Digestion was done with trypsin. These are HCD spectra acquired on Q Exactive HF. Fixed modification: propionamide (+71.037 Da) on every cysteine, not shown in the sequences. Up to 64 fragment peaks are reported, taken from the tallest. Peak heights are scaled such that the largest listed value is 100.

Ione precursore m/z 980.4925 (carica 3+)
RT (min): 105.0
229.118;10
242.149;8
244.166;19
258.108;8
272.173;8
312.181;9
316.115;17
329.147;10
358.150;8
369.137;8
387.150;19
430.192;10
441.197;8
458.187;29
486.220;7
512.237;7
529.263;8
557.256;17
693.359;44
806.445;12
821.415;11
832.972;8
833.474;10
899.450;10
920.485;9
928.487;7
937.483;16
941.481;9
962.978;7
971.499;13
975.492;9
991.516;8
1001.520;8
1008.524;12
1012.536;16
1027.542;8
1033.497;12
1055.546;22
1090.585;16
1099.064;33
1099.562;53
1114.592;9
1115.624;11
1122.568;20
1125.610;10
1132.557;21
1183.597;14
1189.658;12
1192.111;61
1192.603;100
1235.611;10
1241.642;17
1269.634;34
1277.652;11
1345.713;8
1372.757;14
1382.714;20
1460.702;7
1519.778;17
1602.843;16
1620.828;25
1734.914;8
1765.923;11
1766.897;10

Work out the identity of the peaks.
312.181 = y2; 316.115 = int(AED); 369.137 = b4-H2O; 387.150 = b4; 430.192 = a5; 458.187 = b5; 529.263 = a6; 557.256 = b6; 693.359 = y5; 806.445 = y6; 937.483 = y7; 991.516 = y16++; 1008.524 = y8; 1055.546 = y18++; 1099.064 = y19++; 1099.562 = y19++ iso1; 1122.568 = y9; 1183.597 = y20-NH3++; 1192.111 = y20++; 1192.603 = y20++ iso1; 1241.642 = y21++; 1269.634 = y10; 1382.714 = y11; 1519.778 = y12; 1620.828 = y13

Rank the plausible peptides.
  AAEDAVWSGATFITHLFNAMLPFHHR, probability 0.99

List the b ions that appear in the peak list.
b4, b5 and b6.

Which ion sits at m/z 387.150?
That's b4 at m/z 387.150, in other words the first 4 residues (AAED), charge 1+.

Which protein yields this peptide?
N-acetylglucosamine-6-phosphate deacetylase (AMDHD2, Q9Y303), residues 218 to 243.